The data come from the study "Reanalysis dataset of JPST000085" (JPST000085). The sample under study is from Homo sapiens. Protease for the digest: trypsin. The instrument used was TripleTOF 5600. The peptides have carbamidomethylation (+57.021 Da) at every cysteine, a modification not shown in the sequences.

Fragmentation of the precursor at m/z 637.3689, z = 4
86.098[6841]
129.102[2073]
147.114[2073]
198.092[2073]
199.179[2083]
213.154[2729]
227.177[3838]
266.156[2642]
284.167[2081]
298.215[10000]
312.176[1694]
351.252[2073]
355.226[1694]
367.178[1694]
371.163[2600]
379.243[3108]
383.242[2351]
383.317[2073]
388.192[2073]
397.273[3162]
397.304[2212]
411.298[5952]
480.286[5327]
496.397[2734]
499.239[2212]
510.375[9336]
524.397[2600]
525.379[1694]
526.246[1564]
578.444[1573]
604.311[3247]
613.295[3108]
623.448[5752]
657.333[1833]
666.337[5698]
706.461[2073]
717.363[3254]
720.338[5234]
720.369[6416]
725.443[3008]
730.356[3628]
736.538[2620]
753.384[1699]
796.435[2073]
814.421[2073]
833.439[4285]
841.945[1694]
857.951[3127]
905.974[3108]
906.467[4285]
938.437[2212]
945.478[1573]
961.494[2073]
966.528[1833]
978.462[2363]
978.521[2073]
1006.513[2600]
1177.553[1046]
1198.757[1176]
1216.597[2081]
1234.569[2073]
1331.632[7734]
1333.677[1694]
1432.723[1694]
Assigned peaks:
m/z 147.114: y1 +K
m/z 284.167: y2 +H
m/z 720.338: y6
m/z 833.439: y7 +L
m/z 961.494: y8 +Q
m/z 1177.553: y10 +TD
m/z 1234.569: y11 +G
m/z 1331.632: y12 +P
m/z 666.337: y12++
m/z 905.974: y17++
m/z 604.311: y17+++
m/z 227.177: b2 +LL
m/z 298.215: b3 +A
m/z 411.298: b4 +L
m/z 623.448: b6 +LV
m/z 736.538: b7 +I
m/z 129.102: y1-H2O
m/z 1216.597: y11-H2O
m/z 199.179: a2
m/z 480.286: int. PPAIT
m/z 86.098: Imm-L/I
Peptide call: LLALLVIPPAITPGTDQLGMFTHK (confidence 99%)
Elemental formula: C119H196N28O31S
Precursor mass error: +4.8 ppm
Intensity explained: 44%
Bonds covered: 13 of 23
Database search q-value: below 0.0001
Species: Homo sapiens
Order not shown by the fragments: L5-V6, P8-T12, T15-D16, G19-T22